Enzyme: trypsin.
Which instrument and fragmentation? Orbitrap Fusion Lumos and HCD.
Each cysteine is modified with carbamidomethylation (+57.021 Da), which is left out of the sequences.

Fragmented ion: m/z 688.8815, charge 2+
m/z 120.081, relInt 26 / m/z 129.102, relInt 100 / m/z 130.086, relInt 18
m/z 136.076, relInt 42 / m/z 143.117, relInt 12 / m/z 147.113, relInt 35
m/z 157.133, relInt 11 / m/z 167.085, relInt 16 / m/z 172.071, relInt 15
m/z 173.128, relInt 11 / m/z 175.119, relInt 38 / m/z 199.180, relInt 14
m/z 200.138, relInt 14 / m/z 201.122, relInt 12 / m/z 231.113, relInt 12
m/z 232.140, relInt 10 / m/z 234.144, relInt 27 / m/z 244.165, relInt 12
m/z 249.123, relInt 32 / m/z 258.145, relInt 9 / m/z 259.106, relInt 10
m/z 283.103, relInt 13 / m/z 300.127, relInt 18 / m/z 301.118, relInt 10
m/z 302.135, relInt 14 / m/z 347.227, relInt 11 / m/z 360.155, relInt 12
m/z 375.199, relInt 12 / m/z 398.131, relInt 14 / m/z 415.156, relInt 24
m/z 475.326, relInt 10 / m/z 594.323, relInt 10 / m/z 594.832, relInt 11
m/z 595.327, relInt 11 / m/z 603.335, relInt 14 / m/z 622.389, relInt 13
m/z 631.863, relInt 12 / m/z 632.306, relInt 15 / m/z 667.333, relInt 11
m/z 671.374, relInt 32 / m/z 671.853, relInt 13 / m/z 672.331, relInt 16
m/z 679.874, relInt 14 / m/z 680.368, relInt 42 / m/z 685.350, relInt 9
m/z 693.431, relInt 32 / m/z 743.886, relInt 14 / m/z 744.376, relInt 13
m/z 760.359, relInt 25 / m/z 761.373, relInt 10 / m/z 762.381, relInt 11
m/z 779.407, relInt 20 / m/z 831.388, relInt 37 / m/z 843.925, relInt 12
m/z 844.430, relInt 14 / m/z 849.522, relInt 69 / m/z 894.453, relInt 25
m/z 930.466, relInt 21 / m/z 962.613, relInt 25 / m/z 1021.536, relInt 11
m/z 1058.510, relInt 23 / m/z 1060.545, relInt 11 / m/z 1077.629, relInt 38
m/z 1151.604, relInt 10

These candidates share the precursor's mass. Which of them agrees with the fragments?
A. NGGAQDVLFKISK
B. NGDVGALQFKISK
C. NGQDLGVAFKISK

Candidate C, NGQDLGVAFKISK. Matches among the b and y ions: 9 for A, 7 for B and 13 for C.

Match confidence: 99%
Ions assigned: 120.081 (imm. F); 129.102 (y1-H2O+); 130.086 (y1-NH3+); 147.113 (y1+); 172.071 (b2+); 234.144 (y2+); 283.103 (b3-NH3+); 300.127 (b3+); 347.227 (y3+); 398.131 (b4-NH3+); 415.156 (b4+); 475.326 (y4+); 594.832 (y11-NH3++); 622.389 (y5+); 631.863 (y12++); 679.874 (prec-H2O++); 680.368 (prec-NH3++); 693.431 (y6+); 849.522 (y8+); 962.613 (y9+); 1077.629 (y10+)
Probably co-isolated: EFTEAVEAKQVAQQEAER (3+), giving 175.119 (y1+); 375.199 (y3+); 760.359 (y6+); 831.388 (y7+); 930.466 (y8+)